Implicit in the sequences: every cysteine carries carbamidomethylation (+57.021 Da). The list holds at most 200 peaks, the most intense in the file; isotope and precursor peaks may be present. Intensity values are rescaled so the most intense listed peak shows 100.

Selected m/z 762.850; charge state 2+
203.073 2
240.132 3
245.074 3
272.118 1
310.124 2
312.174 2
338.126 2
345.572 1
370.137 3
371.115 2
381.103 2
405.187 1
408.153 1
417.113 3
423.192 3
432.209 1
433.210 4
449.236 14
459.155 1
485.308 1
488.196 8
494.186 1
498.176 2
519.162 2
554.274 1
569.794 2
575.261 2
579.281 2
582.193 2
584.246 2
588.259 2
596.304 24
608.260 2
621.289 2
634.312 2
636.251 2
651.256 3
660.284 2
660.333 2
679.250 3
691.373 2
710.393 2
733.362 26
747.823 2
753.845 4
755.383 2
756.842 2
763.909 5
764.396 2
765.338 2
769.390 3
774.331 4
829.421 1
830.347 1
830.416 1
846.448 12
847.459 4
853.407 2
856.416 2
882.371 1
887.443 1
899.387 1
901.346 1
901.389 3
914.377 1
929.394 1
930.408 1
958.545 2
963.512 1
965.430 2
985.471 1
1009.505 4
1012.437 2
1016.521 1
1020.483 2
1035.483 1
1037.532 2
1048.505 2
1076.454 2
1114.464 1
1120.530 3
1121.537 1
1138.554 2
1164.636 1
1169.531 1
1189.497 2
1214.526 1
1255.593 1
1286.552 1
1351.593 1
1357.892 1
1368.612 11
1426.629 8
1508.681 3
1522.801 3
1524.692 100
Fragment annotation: 312.174 [y2+ +HR], 449.236 [y3+ +H], 596.304 [y4+ +F], 733.362 [y5+ +H], 846.448 [y6+ +L], 1009.505 [y7+ +Y], 1138.554 [y8+ +E], 1368.612 [y10+ +DD], 272.118 [b3+ +VGD], 679.250 [b6+ +DEY], 929.394 [b8+ +LH], 1076.454 [b9+ +F], 432.209 [y3-NH3+], 579.281 [y4-NH3+], 829.421 [y6-NH3+], 1120.530 [y8-H2O+], 1351.593 [y10-NH3+], 498.176 [b5-H2O+], 774.331 [b7-H2O+], 651.256 [a6+], 753.845 [precursor-H2O++], 1524.692 [precursor+], 1121.537 [y8-H2O+ isotope]
Rank 1: VGDDEYLHFHHR
ID confidence: 99%
Lower-ranked matches: nothing close
PTMs: none; Molecular formula: C68H93N21O20; Matched intensity: 60%; Bonds covered: 9 of 11; Measured neutral mass: 1523.685 Da; Cleavage: one end was not made by the enzyme; Residues the ladder does not order: V1-G2, H11-R12

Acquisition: This sample is of Mus musculus origin. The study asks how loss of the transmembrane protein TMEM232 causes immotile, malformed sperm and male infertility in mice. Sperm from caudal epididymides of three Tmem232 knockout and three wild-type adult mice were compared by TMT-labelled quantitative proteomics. Recorded for this sample: material: sperm from caudal epididymis; time: 8 weeks old; multiplexed genotypes: Tmem232 knockout and wild type. Enzyme: trypsin. Data were collected on timsTOF Pro. Processing: isotope clusters collapsed and converted to charge 1; other peaks left as measured.